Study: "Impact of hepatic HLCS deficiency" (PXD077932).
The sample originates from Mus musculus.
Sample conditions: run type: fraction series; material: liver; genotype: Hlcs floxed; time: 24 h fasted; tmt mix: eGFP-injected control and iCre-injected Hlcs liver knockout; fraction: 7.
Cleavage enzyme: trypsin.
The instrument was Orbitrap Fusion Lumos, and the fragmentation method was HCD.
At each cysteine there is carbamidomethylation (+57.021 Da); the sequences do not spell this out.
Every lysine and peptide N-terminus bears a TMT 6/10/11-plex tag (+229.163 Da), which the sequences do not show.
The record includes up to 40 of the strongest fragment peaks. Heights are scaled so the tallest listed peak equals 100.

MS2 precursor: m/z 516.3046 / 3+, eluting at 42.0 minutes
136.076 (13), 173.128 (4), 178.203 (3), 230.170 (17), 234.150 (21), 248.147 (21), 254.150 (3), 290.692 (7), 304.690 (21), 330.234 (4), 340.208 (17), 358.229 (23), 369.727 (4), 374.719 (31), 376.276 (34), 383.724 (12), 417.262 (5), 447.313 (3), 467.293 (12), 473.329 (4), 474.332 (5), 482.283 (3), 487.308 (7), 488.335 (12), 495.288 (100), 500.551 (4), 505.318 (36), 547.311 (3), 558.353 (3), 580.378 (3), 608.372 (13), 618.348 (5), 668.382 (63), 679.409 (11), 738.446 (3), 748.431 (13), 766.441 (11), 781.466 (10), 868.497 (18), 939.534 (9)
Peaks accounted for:
| m/z | ion |
|---|---|
| 376.276 | y1 |
| 505.318 | y2 |
| 668.382 | y3 |
| 781.466 | y4 |
| 868.497 | y5 |
| 939.534 | y6 |
| 358.229 | b1 |
| 495.288 | b2 |
| 248.147 | b2++ |
| 608.372 | b3 |
| 304.690 | b3++ |
| 679.409 | b4 |
| 340.208 | b4++ |
| 766.441 | b5 |
| 383.724 | b5++ |
| 487.308 | y2-H2O |
| 748.431 | b5-H2O |
| 374.719 | b5-H2O++ |
| 330.234 | a1 |
| 467.293 | a2 |
| 580.378 | a3 |
| 738.446 | a5 |
| 136.076 | imm. Y |
| 230.170 | cleaved tag |
Peptide call: QHLASIYEK
P(correct): 99%
Error: -0.1 ppm | Matched intensity: 85% | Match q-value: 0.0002 | Protein: COP9 signalosome complex subunit 4 (Cops4, O88544) | Taxon: Mus musculus | Measured neutral mass: 1545.892 Da | Order not shown by the fragments: none